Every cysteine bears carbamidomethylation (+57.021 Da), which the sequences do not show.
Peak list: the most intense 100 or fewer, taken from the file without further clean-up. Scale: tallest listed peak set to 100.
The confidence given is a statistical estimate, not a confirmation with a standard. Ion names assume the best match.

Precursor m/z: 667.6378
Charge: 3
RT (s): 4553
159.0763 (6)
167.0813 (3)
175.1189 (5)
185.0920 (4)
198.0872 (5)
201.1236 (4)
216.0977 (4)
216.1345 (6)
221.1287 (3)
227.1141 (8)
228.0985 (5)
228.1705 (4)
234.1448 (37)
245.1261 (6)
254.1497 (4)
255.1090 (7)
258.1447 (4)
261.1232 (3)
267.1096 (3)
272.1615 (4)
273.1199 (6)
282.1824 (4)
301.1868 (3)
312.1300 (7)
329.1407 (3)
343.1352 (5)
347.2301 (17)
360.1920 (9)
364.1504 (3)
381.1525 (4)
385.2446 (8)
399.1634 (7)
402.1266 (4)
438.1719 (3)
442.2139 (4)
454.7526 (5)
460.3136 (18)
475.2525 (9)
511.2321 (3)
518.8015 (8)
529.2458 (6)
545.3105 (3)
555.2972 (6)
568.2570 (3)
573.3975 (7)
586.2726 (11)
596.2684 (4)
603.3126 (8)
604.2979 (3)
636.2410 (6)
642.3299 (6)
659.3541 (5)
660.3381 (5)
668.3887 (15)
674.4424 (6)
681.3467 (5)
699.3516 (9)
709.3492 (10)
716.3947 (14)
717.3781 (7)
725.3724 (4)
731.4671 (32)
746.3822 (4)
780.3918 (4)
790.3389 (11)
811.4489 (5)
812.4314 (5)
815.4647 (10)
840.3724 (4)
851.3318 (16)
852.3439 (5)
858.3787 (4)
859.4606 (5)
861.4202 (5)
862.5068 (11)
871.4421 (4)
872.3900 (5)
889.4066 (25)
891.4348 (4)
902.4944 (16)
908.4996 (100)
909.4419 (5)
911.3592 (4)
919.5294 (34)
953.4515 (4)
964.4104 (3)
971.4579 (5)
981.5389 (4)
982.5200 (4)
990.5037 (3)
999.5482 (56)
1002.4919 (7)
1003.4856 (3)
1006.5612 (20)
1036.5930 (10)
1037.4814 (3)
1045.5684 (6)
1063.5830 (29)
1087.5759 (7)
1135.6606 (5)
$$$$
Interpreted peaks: y1 = 175.1189 | y5 = 636.2410 | y7 = 851.3318 | y8 = 964.4104 | b5 = 596.2684 | b6 = 709.3492 | b7 = 780.3918 | b8 = 909.4419 | b9 = 1037.4814 | y2-NH3 = 273.1199 | b8-H2O = 891.4348
Proposed sequence: HLTDEIAEQISQCADDR - 90%
Elemental formula: C80H129N25O33S | Explained intensity: 8% | Backbone bonds with an ion: 8 of 16 | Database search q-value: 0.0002 | From protein: Vitellogenin domain-containing protein (g.43793, A0A1B6FGW8) | Order not shown by the fragments: H1-E5, S11-Q12, C13-D16
Another precursor seems to contribute: DDNGKPYVLPSVLQAEQK [z=3] - b4 = 402.1266 | y4 = 475.2525 | y5 = 603.3126 | y6 = 716.3947 | b7 = 790.3389 | y7 = 815.4647 | b8 = 889.4066 | y8 = 902.4944 | y9 = 999.5482 | b9 = 1002.4919

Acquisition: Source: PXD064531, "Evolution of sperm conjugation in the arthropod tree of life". Experimental condition: organism: Cuerna striata; material: spermatostyles (pooled from several males); extract: SDS-PAGE gel slice, in-gel tryptic digest; fraction: gel slice 3. Cleavage enzyme: trypsin. Instrument for these spectra: Orbitrap Fusion Lumos.